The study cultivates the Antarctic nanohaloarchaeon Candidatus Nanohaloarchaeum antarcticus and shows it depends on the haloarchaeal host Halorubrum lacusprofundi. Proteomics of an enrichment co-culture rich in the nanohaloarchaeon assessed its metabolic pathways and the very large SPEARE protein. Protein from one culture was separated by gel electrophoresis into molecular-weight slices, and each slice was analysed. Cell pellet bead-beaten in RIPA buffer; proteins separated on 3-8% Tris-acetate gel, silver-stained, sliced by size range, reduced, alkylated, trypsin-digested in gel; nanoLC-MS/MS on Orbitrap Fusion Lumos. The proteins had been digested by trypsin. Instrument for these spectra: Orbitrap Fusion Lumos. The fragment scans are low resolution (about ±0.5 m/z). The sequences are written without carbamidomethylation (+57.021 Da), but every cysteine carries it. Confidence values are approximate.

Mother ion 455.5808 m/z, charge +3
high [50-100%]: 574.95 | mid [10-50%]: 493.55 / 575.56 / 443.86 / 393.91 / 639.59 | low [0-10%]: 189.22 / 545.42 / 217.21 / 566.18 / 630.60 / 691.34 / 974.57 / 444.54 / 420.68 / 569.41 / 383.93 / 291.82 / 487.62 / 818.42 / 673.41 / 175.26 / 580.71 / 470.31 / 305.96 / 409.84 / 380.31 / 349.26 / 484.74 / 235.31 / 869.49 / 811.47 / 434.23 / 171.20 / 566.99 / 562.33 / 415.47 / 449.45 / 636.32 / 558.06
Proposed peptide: SEYVGRGELAKR
Assignment confidence: 0.99
Modified residues: none
Molecular formula: C58H97N19O19
Theoretical neutral mass: 1363.7208 Da
Mass error: -0.2 ppm
Matched intensity: 65%
Cleavages seen: 6 of 11
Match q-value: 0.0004
Residues whose order the peaks leave open: G5-R6, G7-K11
Annotated peaks: y10++ at 574.95, y9++ at 493.55, y8++ at 443.86, y11++ at 639.59, a2+ at 189.22, b2+ at 217.21, y11-H2O++ at 630.60, b9-NH3+ at 974.57, y10+++ at 383.93, y6+ at 673.41, y1+ at 175.26, b3+ at 380.31